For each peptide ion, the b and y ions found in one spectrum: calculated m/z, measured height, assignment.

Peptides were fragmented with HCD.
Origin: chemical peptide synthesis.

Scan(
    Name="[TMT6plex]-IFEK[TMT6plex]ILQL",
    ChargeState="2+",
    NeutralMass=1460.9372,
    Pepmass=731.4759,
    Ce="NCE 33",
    masses=[260.1605, 343.2543, 373.2445, 488.8152, 490.3227, 545.3572, 601.8993, 619.3653, 665.9286, 843.5865, 972.6291, 976.6232, 1089.7073, 1119.6975, 1202.7913],
    heights=[6, 28, 2, 24, 10, 59, 90, 12, 100, 9, 5, 3, 4, 15, 5],
    ion=["y(2)", "b(1)", "y(3)", "b(4)++", "b(2)", "b(5)++", "b(6)++", "b(3)", "b(7)++", "y(5)", "y(6)", "b(4)", "b(5)", "y(7)", "b(6)"]
)

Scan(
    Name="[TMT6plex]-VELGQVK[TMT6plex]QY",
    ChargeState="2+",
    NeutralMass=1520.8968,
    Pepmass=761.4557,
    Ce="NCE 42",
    masses=[182.0812, 310.1397, 329.2386, 458.2812, 571.3653, 606.8895, 628.3867, 667.3976, 670.9188, 756.4453, 766.4661, 855.5137, 894.5247, 951.5461, 1064.6301, 1193.6727],
    heights=[2, 2, 74, 100, 22, 8, 29, 24, 2, 49, 11, 18, 3, 11, 6, 5],
    ion=["y(1)", "y(2)", "b(1)", "b(2)", "b(3)", "b(7)++", "b(4)", "y(3)", "b(8)++", "b(5)", "y(4)", "b(6)", "y(5)", "y(6)", "y(7)", "y(8)"]
)

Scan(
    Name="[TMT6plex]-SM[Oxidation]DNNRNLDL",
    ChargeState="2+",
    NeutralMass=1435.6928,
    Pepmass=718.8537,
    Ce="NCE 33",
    masses=[247.1288, 317.2022, 464.2376, 482.2294, 539.2509, 579.2646, 595.7929, 653.3064, 693.3075, 744.3999, 807.3505, 858.4428, 973.4697, 1120.5051],
    heights=[5, 10, 4, 12, 10, 25, 10, 100, 4, 4, 4, 33, 4, 1],
    ion=["y(2)", "b(1)", "b(2)", "b(6)++", "b(7)++", "b(3)", "b(8)++", "b(9)++", "b(4)", "y(6)", "b(5)", "y(7)", "y(8)", "y(9)"]
)

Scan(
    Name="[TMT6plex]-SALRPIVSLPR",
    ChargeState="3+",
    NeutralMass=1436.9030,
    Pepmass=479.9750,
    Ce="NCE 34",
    masses=[175.1190, 272.1717, 317.2022, 329.2159, 377.7423, 385.2558, 388.2393, 391.2502, 434.2843, 469.3007, 472.2878, 483.8185, 501.3234, 525.8428, 527.3345, 561.3613, 571.3562, 583.8766, 632.4030, 657.4245, 684.4403, 781.4930, 1053.6617],
    heights=[29, 13, 6, 100, 2, 6, 30, 11, 4, 3, 37, 9, 33, 3, 43, 11, 45, 53, 12, 3, 10, 77, 3],
    ion=["y(1)", "y(2)", "b(1)", "b(4)++", "b(5)++", "y(3)", "b(2)", "y(7)++", "b(6)++", "y(8)++", "y(4)", "b(7)++", "b(3)", "y(9)++", "b(8)++", "y(10)++", "y(5)", "b(9)++", "b(10)++", "b(4)", "y(6)", "y(7)", "b(8)"]
)